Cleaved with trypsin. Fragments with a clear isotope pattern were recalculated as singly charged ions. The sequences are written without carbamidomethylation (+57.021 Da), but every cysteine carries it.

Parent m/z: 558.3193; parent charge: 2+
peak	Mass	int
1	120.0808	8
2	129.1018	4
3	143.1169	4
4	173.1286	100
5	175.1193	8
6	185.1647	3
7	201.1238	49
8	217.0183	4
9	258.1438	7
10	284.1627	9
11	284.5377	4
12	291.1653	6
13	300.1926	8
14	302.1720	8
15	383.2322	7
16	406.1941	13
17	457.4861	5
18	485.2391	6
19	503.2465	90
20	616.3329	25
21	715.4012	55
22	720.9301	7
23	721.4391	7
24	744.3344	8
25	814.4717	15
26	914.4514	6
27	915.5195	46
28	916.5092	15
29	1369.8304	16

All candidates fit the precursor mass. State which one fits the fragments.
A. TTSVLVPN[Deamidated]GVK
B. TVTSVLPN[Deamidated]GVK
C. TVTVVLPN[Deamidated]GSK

Answer: C

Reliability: high, 98%
Annotation: y1-H2O 129.1018, a2 173.1286, b2 201.1238, b3-H2O 284.1627, y3 291.1653, internal-VTV 300.1926, b3 302.1720, b4-H2O 383.2322, y4 406.1941, y5-H2O 485.2391, y5 503.2465, y6 616.3329, y7 715.4012, y8 814.4717, y9 915.5195